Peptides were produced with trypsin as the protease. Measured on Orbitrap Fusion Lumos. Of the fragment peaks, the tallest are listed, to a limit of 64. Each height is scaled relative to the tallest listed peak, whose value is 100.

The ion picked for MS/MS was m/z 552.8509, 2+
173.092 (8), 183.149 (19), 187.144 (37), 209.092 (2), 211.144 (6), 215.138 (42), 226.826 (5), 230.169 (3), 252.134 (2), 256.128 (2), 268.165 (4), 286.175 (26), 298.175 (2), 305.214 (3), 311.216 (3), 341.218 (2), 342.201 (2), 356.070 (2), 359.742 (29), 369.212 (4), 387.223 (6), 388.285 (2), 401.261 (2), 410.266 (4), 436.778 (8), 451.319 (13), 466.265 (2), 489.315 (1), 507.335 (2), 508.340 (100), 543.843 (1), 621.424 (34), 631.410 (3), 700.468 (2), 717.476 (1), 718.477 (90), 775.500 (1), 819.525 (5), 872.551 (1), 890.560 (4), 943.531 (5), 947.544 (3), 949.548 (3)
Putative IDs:
1) TLATPIGK[+304.2071] [firm]
Mass error: -0.2 ppm | Matched intensity: 90% | Bonds covered: 6 of 7 | Taxon: Bdellovibrio bacteriovorus | Residues the ladder does not order: T1-L2
Marked peaks: int. AT (173.09), int. PI-CO (183.15), a2 (187.14), int. PI (211.14), b2 (215.14), b3-H2O (268.17), b3 (286.18), whole tag (305.21), y4++ (359.74), b4-H2O (369.21), b4 (387.22), y5-H2O++ (401.26), y5++ (410.27), y6-H2O++ (436.78), y1 (451.32), b5-H2O (466.27), y2 (508.34), precursor-H2O++ (543.84), y3 (621.42), y4-H2O (700.47), y4 (718.48), y5 (819.53), y6-H2O (872.55), y6 (890.56)